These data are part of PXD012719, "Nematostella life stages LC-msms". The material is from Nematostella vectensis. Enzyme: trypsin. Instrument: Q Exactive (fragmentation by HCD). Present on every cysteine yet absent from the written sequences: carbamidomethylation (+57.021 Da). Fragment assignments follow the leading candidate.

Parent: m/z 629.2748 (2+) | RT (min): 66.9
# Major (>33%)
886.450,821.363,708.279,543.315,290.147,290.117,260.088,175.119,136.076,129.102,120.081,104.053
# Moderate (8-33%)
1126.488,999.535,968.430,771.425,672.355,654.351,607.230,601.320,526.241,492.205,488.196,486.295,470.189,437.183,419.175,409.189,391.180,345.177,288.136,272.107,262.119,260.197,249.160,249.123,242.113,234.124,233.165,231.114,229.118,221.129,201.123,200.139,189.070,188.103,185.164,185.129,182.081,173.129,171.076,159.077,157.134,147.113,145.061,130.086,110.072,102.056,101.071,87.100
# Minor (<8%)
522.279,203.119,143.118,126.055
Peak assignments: y1 +R 175.119; y2 +D 290.147; y4 +SD 492.205; y5 +D 607.230; y6 +T 708.279; y7 +I 821.363; y8 +F 968.430; y10 +GT 1126.488; b2 +MG 189.070; b3 +T 290.117; b4 +F 437.183; y9-H2O 2+ 526.241; b3-H2O 272.107; b4-H2O 419.175; a3 262.119; a4 409.189; imm. M 104.053; imm. F 120.081
Possible sequences:
* MGTFITDSDDR	99%
Theoretical neutral mass: 1256.5343 Da
Precursor error: +0.6 ppm
Backbone bonds with an ion: 9 of 10
From protein: Uncharacterized protein (NEMVEDRAFT_v1g208719, A7S971)
Protein's organism: Nematostella vectensis
Specificity: one end was not made by the enzyme